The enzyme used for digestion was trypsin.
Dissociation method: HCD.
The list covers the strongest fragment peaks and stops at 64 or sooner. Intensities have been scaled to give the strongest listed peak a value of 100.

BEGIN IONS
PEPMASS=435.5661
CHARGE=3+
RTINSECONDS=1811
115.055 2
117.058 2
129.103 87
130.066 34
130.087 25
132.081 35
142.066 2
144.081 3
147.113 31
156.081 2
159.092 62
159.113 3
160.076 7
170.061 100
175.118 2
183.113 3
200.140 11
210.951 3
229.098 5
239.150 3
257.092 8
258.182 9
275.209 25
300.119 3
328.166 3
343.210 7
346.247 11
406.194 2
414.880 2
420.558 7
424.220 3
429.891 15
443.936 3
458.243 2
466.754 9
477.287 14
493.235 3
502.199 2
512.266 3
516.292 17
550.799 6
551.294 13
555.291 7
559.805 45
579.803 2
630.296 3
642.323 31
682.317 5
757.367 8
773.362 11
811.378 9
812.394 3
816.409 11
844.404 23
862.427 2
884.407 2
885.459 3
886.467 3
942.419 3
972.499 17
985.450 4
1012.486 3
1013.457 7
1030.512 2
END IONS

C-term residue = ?
Lysine, written K.

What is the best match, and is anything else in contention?
1. WSVRPSDMAKK, 0.99

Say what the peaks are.
147.113 y1 | 275.209 y2 | 346.247 y3 | 477.287 y4 | 239.150 y4^2 | 466.754 y8^2 | 516.292 y9^2 | 559.805 y10^2 | 129.103 y1-H2O | 130.087 y1-NH3 | 258.182 y2-NH3 | 458.243 y8-NH3^2 | 550.799 y10-H2O^2 | 551.294 y10-NH3^2 | 512.266 b4-NH3 | 811.378 b7-NH3 | 406.194 b7-NH3^2 | 942.419 b8-NH3 | 1013.457 b9-NH3 | 429.891 precursor-NH3^3 | 300.119 PSD internal | 343.210 SVR internal | 502.199 PSDMA internal | 630.296 PSDMAK internal | 159.092 imm W

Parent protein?
Tyrosine aminotransferase (TAT, P17735), residues 41 to 51.

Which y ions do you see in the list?
y1, y2, y3, y4, y8, y9 and y10.

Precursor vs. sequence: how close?
The calculated m/z comes out at 435.5642, for an error of +4.4 ppm.